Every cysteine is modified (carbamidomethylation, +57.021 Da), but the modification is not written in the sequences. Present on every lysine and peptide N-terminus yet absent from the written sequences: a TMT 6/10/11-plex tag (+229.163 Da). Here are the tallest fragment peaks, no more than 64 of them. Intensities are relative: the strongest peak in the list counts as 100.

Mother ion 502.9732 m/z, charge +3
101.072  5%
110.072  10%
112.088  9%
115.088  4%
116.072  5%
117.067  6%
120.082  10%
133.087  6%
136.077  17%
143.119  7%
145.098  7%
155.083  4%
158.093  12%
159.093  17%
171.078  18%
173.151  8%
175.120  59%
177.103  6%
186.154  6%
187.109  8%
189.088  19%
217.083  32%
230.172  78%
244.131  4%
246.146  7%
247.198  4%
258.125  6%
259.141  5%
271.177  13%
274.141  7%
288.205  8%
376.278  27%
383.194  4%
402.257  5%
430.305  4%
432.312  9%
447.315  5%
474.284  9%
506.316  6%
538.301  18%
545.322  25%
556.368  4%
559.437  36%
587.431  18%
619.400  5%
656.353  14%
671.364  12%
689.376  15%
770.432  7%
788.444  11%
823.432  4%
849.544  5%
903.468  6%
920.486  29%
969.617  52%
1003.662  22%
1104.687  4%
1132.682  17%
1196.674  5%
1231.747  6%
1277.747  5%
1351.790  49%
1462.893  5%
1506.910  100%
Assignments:
175.12 y_1 +R
538.30 y_4 +YVT
823.43 y_7 +GLD
920.49 y_8 +P
587.43 b_1 +K
969.62 b_5
1132.68 b_6 +Y
1231.75 b_7 +V
158.09 y_1-NH3
259.14 y_2-NH3
903.47 y_8-NH3
559.44 a_1
1104.69 a_6
1506.91 precursor
383.19 internal PGLD
112.09 immonium R-NH3
136.08 immonium Y
230.17 cleaved tag
ID: KPGLDYVTR (confident, 99%)
Monoisotopic mass: 1505.8972 Da
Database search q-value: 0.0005
From protein: ABC transporter substrate-binding protein (H16_A0577, Q0KE45)
Position in protein: 294-302
Taxon: Cupriavidus necator

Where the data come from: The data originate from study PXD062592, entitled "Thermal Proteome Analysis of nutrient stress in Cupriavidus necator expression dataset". Source organism: Cupriavidus necator H16. Experimental condition: strain: H16; material: cells. Proteins were cut into peptides with trypsin. Instrument of acquisition: Q Exactive. Fragments with a clear isotope pattern were recalculated as singly charged ions.